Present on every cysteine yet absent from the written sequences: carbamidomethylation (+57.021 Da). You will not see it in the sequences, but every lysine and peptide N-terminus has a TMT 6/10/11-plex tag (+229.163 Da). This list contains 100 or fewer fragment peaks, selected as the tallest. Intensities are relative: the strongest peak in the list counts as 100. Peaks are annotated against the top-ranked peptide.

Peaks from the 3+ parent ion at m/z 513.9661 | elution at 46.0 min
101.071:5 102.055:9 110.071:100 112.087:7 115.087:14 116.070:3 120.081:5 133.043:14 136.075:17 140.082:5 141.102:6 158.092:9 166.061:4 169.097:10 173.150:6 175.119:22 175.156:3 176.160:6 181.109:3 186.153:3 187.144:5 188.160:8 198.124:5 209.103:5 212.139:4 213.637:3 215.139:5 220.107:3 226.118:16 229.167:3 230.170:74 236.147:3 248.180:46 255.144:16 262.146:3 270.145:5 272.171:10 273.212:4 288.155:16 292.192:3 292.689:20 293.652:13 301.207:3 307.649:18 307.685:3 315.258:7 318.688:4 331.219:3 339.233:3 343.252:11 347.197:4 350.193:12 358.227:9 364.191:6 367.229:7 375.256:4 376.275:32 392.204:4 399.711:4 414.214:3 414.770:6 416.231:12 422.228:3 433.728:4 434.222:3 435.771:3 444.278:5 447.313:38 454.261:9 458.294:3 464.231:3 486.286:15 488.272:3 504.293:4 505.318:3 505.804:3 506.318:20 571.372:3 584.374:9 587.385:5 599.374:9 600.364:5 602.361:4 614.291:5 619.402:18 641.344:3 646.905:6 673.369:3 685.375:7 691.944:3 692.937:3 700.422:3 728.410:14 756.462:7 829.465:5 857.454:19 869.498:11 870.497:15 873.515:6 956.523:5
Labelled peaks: y1 at 376.275, y2 at 447.313, y3 at 584.374, y3^2 at 292.689, b1 at 358.227, b2 at 486.286, b3 at 599.374, b4 at 728.410, b5 at 857.454, b6 at 956.523, a2 at 458.294, a3 at 571.372, a4 at 700.422, a5 at 829.465, immonium Q at 101.071, immonium E at 102.055, immonium H at 110.071, intact tag at 230.170
Best candidate: QQLEEVHAK (confidence 0.99)
PTMs: only the fixed ones; Error: -3.7 ppm; Bonds covered: 8 of 8; Measured neutral mass: 1538.876 Da; Residues whose order the peaks leave open: none

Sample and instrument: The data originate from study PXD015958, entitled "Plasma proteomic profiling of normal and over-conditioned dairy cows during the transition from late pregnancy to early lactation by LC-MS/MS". Sample origin: Bos taurus. Recorded for this sample: strain: Holstein; material: blood plasma. Enzyme used for proteolysis: trypsin. Tandem mass spectra were obtained on Q Exactive Plus.